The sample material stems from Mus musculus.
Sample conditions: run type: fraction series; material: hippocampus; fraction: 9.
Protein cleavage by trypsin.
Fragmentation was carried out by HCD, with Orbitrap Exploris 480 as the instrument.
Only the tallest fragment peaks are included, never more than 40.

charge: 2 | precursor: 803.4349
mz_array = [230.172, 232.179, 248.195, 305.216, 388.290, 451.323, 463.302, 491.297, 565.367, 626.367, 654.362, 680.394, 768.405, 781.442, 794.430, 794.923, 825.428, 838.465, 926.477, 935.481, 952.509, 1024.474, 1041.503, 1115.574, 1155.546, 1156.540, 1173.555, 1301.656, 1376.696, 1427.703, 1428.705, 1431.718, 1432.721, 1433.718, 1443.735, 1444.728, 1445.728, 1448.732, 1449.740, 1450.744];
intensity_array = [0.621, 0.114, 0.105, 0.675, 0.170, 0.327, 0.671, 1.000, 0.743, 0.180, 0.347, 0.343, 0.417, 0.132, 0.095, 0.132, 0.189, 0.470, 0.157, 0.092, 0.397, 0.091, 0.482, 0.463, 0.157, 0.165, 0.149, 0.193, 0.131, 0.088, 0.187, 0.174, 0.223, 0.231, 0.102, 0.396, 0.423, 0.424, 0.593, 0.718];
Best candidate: (tmtpro)-WYNGTDNK(tmtpro)
Certainty: confident, 99%
Lower-ranked matches: none close
Modifications: a TMTpro tag on the N-terminus and a TMTpro tag on K8 | Theoretical neutral mass: 1604.8444 Da | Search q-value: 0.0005 | Protein: Aspartate aminotransferase, cytoplasmic (Got1, P05201) | Precursor neutral mass: 1604.855 Da | Residues whose order the peaks leave open: none
Peak annotations:
- 305.216: intact tag
- 451.323: y1
- 463.302: a1
- 491.297: b1
- 565.367: y2
- 626.367: a2
- 654.362: b2
- 680.394: y3
- 768.405: b3
- 781.442: y4
- 794.430: precursor-H2O^2
- 794.923: precursor-NH3^2
- 825.428: b4
- 838.465: y5
- 926.477: b5
- 935.481: y6-NH3
- 952.509: y6
- 1024.474: b6-NH3
- 1041.503: b6
- 1115.574: y7
- 1155.546: b7
- 1156.540: b7 M+1